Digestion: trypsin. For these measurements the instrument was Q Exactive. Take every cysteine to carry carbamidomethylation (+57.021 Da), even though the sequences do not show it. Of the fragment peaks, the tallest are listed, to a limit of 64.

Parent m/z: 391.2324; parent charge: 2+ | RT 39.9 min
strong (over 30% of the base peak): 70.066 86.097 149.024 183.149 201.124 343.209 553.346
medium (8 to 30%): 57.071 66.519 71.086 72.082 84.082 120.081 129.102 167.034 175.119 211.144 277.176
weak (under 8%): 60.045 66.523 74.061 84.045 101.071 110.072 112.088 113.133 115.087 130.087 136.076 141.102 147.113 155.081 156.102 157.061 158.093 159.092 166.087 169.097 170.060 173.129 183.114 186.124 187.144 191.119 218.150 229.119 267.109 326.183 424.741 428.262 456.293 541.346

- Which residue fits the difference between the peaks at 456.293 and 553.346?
  Observed 97.053, residue mass 97.053, matched to proline (P).

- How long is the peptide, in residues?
  A total of 7 residues.

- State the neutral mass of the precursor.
  In daltons, 780.450, from (m/z − 1.00728) × 2.

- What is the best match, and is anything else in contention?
  DLPLPAR [90%]

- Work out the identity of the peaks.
  70.066: imm(P), 86.097: imm(L/I), 112.088: imm(R-NH3), 141.102: PA-CO internal, 158.093: y(1)-NH3, 169.097: PA internal, 175.119: y(1), 183.149: LP-CO internal, 201.124: a(2), 211.144: LP internal, 229.119: b(2), 277.176: y(5)(2+), 326.183: y(3)-NH3, 343.209: y(3), 456.293: y(4), 553.346: y(5)

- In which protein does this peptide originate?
  FAD/NAD(P)-binding domain-containing protein (MXAN_0181, Q1DFV9), residues 373 to 379.

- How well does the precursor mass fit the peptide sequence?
  Taking 391.2320 as the calculated m/z, the error equals +1.1 ppm.